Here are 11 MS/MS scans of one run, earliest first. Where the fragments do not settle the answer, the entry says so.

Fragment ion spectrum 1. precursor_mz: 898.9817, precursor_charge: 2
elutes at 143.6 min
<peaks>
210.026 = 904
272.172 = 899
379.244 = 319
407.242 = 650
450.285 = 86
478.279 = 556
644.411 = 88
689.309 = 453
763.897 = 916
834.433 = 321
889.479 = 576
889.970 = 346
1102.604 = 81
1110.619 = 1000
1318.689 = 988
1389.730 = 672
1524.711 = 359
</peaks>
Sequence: VGLHASETLEDIVERK picked at isotope +1 (prob. 90%)
Matched intensity: 56%
Bond coverage: 4 of 15
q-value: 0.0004
From protein: Uncharacterized protein (PP_5737, A0A140FWU0)
Identified fragments:
644.411	y5
1318.689	y11
1389.730	y12
763.897	y13^2
407.242	b4
478.279	b5
379.244	a4
450.285	a5
889.479	parent-H2O^2
889.970	parent-NH3^2

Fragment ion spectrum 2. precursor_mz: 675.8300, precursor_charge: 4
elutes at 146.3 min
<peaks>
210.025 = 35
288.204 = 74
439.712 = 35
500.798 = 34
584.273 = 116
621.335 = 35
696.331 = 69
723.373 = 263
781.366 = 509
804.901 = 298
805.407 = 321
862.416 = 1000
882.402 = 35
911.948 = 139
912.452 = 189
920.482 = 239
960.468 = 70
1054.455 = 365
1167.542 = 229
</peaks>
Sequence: GVHVIDC(cam)PVDYSENDRILNSELR (prob. 90%)
Matched intensity: 73%
Bond coverage: 8 of 22
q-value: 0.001
From protein: Acetolactate synthase (PP_1157, Q877U6)
Identified fragments:
288.204	y2
500.798	y8^2
723.373	y12^2
804.901	y13^2
862.416	y14^2
911.948	y15^2
960.468	y16^2
621.335	b6
781.366	b7
439.712	b8^2
805.407	y13^2+i
912.452	y15^2+i

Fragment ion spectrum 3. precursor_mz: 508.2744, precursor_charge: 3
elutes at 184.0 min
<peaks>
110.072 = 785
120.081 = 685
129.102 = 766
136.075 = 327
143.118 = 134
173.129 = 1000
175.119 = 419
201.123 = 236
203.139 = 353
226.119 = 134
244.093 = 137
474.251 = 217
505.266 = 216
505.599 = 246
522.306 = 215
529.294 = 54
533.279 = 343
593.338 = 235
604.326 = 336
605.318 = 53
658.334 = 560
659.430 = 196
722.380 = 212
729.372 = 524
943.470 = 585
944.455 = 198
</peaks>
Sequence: AGIGYLPQEASIFR picked at isotope +1 (prob. 90%)
Matched intensity: 25%
Bond coverage: 5 of 13
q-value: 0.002
From protein: Lipopolysaccharide export system ATP-binding protein LptB (lptB, Q88P99)
Identified fragments:
175.119	y1
522.306	y4
593.338	y5
722.380	y6
474.251	y8^2
120.081	imm(F)
136.075	imm(Y)

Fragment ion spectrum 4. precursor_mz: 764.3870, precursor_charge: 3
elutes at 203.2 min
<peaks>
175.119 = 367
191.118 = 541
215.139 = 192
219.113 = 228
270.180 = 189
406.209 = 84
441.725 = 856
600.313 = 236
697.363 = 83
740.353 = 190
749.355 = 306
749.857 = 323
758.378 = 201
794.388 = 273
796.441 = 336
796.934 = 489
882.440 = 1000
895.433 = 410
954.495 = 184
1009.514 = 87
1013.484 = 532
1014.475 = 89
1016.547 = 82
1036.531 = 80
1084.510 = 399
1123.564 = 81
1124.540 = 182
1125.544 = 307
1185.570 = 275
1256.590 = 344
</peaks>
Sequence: NSRPLENAMATTQTILTSDNI picked at isotope +1 (prob. 85%)
Matched intensity: 53%
Bond coverage: 6 of 20
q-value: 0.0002
From protein: Transcriptional regulator, TetR family (PP_2475, Q88K18)
Identified fragments:
697.363	b6
406.209	b7^2
882.440	b8
441.725	b8^2
1013.484	b9
1084.510	b10
1185.570	b11
1036.531	y19-NH3^2
219.113	b4-H2O^2
794.388	b7-NH3
749.355	b14-H2O^2
749.857	b14-NH3^2
1014.475	b19-NH3^2
215.139	int. TI

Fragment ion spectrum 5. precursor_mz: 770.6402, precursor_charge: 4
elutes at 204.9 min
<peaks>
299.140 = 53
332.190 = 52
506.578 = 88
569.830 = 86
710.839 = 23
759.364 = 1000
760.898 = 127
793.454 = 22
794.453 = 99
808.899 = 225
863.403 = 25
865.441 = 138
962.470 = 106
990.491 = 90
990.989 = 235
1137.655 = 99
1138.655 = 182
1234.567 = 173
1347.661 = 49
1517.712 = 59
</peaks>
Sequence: EDLMSIEQVKSSLDSEM(ox)LVLQLDPQGR picked at isotope +3 (prob. 25%); alternatively EWNYTAEVLQLGKPPVIDASVEFGGAASK picked at isotope +3 (prob. 10%)
More than one peptide fits the precursor and some of the fragments.
Identified fragments (first sequence):
1138.655	y10
569.830	y10^2
808.899	y14^2
865.441	y15^2

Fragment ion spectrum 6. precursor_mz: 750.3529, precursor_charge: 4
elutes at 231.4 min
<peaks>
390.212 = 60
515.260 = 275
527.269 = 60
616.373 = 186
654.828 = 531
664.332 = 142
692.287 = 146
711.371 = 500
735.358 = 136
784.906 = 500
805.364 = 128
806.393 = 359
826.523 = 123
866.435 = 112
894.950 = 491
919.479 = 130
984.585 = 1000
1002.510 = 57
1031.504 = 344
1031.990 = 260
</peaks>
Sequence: AGYDGVEIMGSEGYFINQFLAAHTNHR picked at isotope +1 (prob. 99%)
Matched intensity: 65%
Bond coverage: 13 of 26
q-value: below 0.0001
From protein: 2,4-dienoyl-CoA reductase (fadH, Q88LC7)
Identified fragments:
527.269	y4
664.332	y5
735.358	y6
806.393	y7
919.479	y8
654.828	y11^2
711.371	y12^2
784.906	y13^2
866.435	y14^2
894.950	y15^2
1031.504	y18^2
692.287	b7
805.364	b8

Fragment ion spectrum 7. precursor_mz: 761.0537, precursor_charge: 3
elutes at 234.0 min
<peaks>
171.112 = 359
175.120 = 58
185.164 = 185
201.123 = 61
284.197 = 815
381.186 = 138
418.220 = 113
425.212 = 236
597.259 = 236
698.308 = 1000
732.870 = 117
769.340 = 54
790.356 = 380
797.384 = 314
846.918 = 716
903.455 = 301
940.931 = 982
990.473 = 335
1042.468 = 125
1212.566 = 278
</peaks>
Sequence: GLLVTELM(ox)GHGLNMVTGDYSR picked at isotope +2 (prob. 90%)
Matched intensity: 53%
Bond coverage: 9 of 20
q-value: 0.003
From protein: Regulatory protease (pmbA, Q88PA8)
Identified fragments:
175.120	y1
425.212	y3
597.259	y5
698.308	y6
797.384	y7
1042.468	y9
1212.566	y11
171.112	b2
284.197	b3
732.870	b14-H2O^2
201.123	int. VT

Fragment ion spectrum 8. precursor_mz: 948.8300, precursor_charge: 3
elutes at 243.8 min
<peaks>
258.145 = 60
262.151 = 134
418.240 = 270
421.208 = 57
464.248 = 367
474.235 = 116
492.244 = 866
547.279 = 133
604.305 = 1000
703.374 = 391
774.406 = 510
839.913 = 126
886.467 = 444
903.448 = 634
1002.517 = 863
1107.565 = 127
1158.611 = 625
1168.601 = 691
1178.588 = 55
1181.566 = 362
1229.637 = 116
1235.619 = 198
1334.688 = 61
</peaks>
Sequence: no confident match

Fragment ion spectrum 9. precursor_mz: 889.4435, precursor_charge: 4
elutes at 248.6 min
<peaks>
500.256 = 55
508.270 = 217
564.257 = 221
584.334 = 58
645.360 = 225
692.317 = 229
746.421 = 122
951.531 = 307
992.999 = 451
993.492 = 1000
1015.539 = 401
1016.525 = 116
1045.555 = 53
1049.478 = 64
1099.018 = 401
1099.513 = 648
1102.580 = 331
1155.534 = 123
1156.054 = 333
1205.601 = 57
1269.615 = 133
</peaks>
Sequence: NMFQAMEQTLAEHHASISAVIVEPLIQGAGGM(ox)R picked at isotope +2 (prob. 60%)
Identified fragments:
564.257	y6
692.317	y7
1015.539	y10
508.270	y10^2
1049.478	b19^2
1099.018	b20^2
1269.615	b23^2
500.256	y6-CH4SO
1099.513	b20^2+i

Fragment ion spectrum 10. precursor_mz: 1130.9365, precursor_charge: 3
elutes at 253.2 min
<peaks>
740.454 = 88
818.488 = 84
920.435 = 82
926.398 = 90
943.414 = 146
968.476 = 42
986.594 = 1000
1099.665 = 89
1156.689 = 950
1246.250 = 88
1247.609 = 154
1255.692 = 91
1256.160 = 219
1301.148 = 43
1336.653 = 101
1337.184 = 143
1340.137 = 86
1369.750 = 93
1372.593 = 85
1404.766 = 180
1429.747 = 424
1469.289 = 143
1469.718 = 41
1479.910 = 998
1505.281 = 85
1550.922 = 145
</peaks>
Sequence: AVGEWSQANPQEVTDQVAPLLGLPAGITLTSVK picked at isotope +1 (prob. 60%)
Identified fragments:
818.488	y8
986.594	y10
1099.665	y11
1156.689	y12
1479.910	y15
740.454	y15^2
1550.922	y16
943.414	b9
926.398	b9-NH3

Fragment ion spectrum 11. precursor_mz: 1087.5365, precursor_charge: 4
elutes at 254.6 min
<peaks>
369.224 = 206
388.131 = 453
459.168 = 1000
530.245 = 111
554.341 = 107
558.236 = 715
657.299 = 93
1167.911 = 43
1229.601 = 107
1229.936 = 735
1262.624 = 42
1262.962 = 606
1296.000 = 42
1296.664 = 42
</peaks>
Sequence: C(pyrocam)PFAVVGEATEEPQLTVTDSHFGNTPVDM(ox)PLEVLLGKPPR (prob. 40%)
Identified fragments:
369.224	y3
554.341	y5
388.131	b3
459.168	b4
558.236	b5
657.299	b6
530.245	a5

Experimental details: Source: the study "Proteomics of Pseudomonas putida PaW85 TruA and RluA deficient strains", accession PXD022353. The sample comes from Pseudomonas putida KT2440. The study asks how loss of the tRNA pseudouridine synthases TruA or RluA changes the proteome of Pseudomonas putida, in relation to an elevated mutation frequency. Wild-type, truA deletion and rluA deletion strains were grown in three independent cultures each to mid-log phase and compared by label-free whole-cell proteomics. Sample conditions: strain: PaW85 (KT2440 isogenic); material: whole cells; genotype: rluA deletion; medium: M9 glucose + casamino acids; time: mid-log phase. Proteins were proteolysed with trypsin. MS used: LTQ Orbitrap XL.